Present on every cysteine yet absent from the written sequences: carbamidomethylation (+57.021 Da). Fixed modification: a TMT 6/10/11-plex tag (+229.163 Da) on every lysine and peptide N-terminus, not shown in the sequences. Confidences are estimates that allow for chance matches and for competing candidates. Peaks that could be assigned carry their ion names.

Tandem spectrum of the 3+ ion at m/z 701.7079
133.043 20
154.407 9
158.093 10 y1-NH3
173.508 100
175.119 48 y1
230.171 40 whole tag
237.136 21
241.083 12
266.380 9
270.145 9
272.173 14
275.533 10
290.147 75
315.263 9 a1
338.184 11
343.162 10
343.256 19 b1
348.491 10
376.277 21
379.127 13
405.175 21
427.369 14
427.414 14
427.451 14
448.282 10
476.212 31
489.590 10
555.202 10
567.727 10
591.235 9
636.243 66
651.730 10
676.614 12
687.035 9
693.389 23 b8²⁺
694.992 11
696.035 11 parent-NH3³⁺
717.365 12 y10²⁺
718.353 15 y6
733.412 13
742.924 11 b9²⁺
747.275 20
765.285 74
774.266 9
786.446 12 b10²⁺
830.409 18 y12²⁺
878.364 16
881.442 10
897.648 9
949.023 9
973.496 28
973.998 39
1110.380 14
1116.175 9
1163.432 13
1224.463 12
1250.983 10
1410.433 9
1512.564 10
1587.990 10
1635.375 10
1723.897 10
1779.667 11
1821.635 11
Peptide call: LTPEEKNDVSENNR
Assignment confidence: firm, 99%
Elemental formula: C82[13C]8H149N23[15N]2O32; Explained intensity: 19%; Cleavages seen: 7 of 13; Source protein: M-phase phosphoprotein 8 (MPHOSPH8, Q99549); Protein positions: 453-466; Organism: Homo sapiens

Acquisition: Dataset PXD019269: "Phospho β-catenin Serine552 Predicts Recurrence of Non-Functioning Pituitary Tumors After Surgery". Sample species: Homo sapiens. Sample details: material: pituitary tumour tissue; clinical group: non-functioning pituitary tumour; extract: TiO2 phosphopeptide enrichment; tmt channels: non-invasive/non-recurrent (126), invasive (127, 129), recurrent (130); fraction: bRPLC fraction 5. Protein digestion was performed with trypsin. The peptide ions were fragmented by HCD; the mass spectrometer was LTQ Orbitrap.